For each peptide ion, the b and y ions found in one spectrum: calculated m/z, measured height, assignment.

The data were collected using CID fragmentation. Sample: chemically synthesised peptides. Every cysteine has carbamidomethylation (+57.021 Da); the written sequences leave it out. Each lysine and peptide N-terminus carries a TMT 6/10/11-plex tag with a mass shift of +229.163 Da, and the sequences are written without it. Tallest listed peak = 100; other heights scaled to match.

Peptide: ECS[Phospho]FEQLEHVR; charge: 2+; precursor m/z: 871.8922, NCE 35
274.187=3.0 y2
327.190=2.0 y5^2
359.213=33.0 b1
391.219=1.0 y6^2
411.246=57.0 y3
519.243=24.0 b2
529.275=30.0 y8^2
540.289=28.0 y4
653.373=48.0 y5
686.242=100.0 b3
692.789=24.0 y10^2
735.302=38.0 b9^2
781.432=74.0 y6
784.836=30.0 b10^2
833.310=57.0 b4
910.474=25.0 y7
962.353=36.0 b5
1057.542=86.0 y8
1090.411=22.0 b6
1203.495=24.0 b7
1224.541=9.0 y9
1332.538=40.0 b8
1384.572=10.0 y10
1469.597=5.0 b9
1568.665=24.0 b10

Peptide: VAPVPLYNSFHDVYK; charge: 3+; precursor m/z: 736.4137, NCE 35
329.239=24.0 b1
376.276=36.0 y1
377.221=6.0 y4^2
400.276=26.0 b2
445.750=39.0 y5^2
497.328=5.0 b3
519.284=8.0 y6^2
539.339=91.0 y2
562.801=12.0 y7^2
596.397=97.0 b4
619.822=11.0 y8^2
638.407=72.0 y3
693.450=15.0 b5
701.354=22.0 y9^2
727.903=32.0 b11^2
753.434=95.0 y4
757.896=6.0 y10^2
785.417=100.0 b12^2
806.534=91.0 b6
834.951=54.0 b13^2
855.956=10.0 y12^2
890.493=62.0 y5
904.483=25.0 y13^2
916.483=26.0 b14^2
940.001=18.0 y14^2
969.597=20.0 b7
1037.562=11.0 y6
1083.640=12.0 b8
1124.594=8.0 y7
1170.672=15.0 b9
1238.637=6.0 y8
1317.740=35.0 b10
1401.700=2.0 y9
1611.837=2.0 y11

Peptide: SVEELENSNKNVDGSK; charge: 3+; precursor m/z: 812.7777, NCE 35
317.202=6.0 b1
376.276=9.0 y1
416.271=5.0 b2
463.308=2.0 y2
520.329=79.0 y3
545.313=13.0 b3
603.366=8.0 y7^2
635.356=17.0 y4
660.388=7.0 y8^2
674.356=20.0 b4
703.904=11.0 y9^2
734.425=7.0 y5
760.925=28.0 y10^2
787.440=14.0 b5
794.933=34.0 b10^2
825.447=5.0 y11^2
848.468=9.0 y6
851.954=11.0 b11^2
881.989=14.0 y12^2
901.488=15.0 b12^2
916.482=16.0 b6
946.510=19.0 y13^2
959.002=100.0 b13^2
987.513=5.0 b14^2
1011.031=20.0 y14^2
1030.525=10.0 b7
1060.565=10.0 y15^2
1117.557=3.0 b8
1205.725=1.0 y7
1231.600=5.0 b9
1762.970=3.0 y12

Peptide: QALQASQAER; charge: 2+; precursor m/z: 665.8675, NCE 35
304.162=5.0 y2
331.167=3.0 y6^2
358.229=92.0 b1
375.199=8.0 y3
429.266=58.0 b2
487.257=3.0 y9^2
503.257=11.0 y4
542.350=90.0 b3
590.289=32.0 y5
661.326=17.0 y6
670.409=20.0 b4
741.446=56.0 b5
789.385=44.0 y7
828.478=32.0 b6
902.469=50.0 y8
956.536=33.0 b7
973.506=100.0 y9
1027.573=20.0 b8
1156.616=63.0 b9

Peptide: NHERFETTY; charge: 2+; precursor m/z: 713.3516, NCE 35
283.129=7.0 y2
344.213=32.0 b1
384.177=39.0 y3
457.246=20.0 b5^2
473.219=1.0 y7^2
481.272=36.0 b2
513.219=52.0 y4
521.767=100.0 b6^2
541.749=11.0 y8^2
572.291=39.0 b7^2
610.315=71.0 b3
622.815=67.0 b8^2
660.288=13.0 y5
766.416=11.0 b4
816.389=78.0 y6
913.484=2.0 b5
945.431=23.0 y7
1042.527=12.0 b6
1082.490=44.0 y8
1143.574=3.0 b7

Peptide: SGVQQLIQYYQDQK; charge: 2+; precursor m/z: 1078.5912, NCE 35
317.202=2.0 b1
374.224=8.0 b2
376.276=14.0 y1
473.292=20.0 b3
504.334=97.0 y2
601.351=27.0 b4
619.361=20.0 y3
729.409=63.0 b5
747.420=22.0 y4
842.493=82.0 b6
910.483=57.0 y5
920.494=1.0 y13^2
955.577=96.0 b7
1073.547=2.0 y6
1083.636=22.0 b8
1201.605=75.0 y7
1246.699=43.0 b9
1314.689=60.0 y8
1409.763=30.0 b10
1427.773=37.0 y9
1537.821=17.0 b11
1555.832=22.0 y10
1652.848=100.0 b12
1683.890=12.0 y11
1780.907=11.0 b13
1782.959=4.0 y12
1839.980=8.0 y13

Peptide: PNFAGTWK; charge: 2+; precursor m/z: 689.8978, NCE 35
360.716=20.0 y4^2
376.276=100.0 y1
396.234=2.0 y5^2
441.266=27.0 b2
562.355=41.0 y2
588.334=58.0 b3
659.371=83.0 b4
663.403=17.0 y3
716.393=15.0 b5
720.424=77.0 y4
791.461=79.0 y5
817.441=35.0 b6
938.530=31.0 y6
1003.520=32.0 b7
1052.573=15.0 y7